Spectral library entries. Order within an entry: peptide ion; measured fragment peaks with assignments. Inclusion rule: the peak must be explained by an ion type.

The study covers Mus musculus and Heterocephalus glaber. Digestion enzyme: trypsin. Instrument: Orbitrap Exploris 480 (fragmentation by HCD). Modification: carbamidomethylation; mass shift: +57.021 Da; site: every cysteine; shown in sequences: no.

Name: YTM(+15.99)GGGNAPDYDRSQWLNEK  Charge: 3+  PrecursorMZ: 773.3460
129.103/14 y1-H2O;
136.076/62 imm. Y;
147.114/14 y1;
159.092/11 imm. W;
205.064/15 internal M(+15.99)G;
237.124/40 a2;
247.108/6 b2-H2O;
258.146/15 y2-H2O;
265.119/17 b2;
276.156/15 y2;
373.172/17 y3-NH3;
390.199/35 y3;
394.144/10 b3-H2O;
503.282/18 y4;
669.827/14 y10^2+;
670.330/14 y10^2+ isotope;
689.359/11 y5;
767.359/10 y12-NH3^2+;
775.868/59 y12^2+;
776.366/66 y12^2+ isotope;
811.383/25 y13^2+;
811.877/28 y13^2+ isotope;
868.400/8 y14^2+;
896.923/14 y15^2+;
897.419/19 y15^2+ isotope;
925.430/22 y16^2+;
945.432/7 y17-NH3^2+;
953.939/76 y17^2+;
954.439/100 y17^2+ isotope;
995.457/13 y18-CH4SO^2+;
995.954/24 y18-CH4SO^2+ isotope;
1027.458/11 y18^2+;
1060.567/7 y8;
1338.650/8 y10;
1550.726/16 y12
Posterior probability: 0.99